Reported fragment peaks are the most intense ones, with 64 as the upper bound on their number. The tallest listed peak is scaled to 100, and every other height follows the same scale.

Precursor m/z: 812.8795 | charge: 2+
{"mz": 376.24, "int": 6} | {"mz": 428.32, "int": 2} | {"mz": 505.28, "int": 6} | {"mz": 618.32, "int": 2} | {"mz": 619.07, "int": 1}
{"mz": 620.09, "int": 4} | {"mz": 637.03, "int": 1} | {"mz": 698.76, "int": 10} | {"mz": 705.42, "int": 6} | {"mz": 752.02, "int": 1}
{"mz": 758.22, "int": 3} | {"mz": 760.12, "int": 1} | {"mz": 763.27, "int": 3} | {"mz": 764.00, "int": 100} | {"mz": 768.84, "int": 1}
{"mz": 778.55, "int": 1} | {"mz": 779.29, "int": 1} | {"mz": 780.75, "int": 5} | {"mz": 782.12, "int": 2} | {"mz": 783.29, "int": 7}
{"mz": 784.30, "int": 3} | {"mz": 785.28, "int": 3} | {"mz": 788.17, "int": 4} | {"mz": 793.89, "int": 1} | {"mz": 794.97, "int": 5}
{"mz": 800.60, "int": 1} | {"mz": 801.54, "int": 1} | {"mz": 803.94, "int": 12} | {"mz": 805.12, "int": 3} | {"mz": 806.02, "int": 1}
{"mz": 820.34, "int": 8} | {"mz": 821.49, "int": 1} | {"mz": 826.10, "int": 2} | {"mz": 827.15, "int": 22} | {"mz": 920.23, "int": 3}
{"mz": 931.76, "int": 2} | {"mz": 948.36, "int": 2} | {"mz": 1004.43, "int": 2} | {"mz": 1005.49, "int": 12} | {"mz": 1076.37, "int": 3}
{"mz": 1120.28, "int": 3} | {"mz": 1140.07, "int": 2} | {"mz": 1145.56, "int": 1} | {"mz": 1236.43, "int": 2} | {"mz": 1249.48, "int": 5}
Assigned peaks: {"y1": 376.24, "y2": 505.28, "y3": 618.32, "b5": 620.09, "y10 2+": 698.76, "y4": 705.42, "b7-NH3": 788.17, "precursor-H2O 2+": 803.94, "y5": 820.34, "y5 isotope": 821.49, "b8": 920.23, "y6": 948.36, "y7": 1005.49, "y8": 1076.37, "b10": 1120.28, "b11": 1249.48}
Peptide: LDC(+57.02)C(+57.02)AGQDSLEK(+229.16)
How sure: 99%
PTMs: carbamidomethylation on C3, carbamidomethylation on C4 and a TMT 6/10/11-plex tag on K12
Share of listed intensity explained: 32%
Bond coverage: 9 of 11
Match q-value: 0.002
Taxon: Mus musculus
Order taken from the database: L1-D2

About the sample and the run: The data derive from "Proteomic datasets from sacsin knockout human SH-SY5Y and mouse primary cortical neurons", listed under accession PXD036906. The sample was prepared from Mus musculus. Protease used: trypsin. Ion dissociation was performed by CID. Low-resolution MS/MS; allow 0.5 m/z on fragment masses.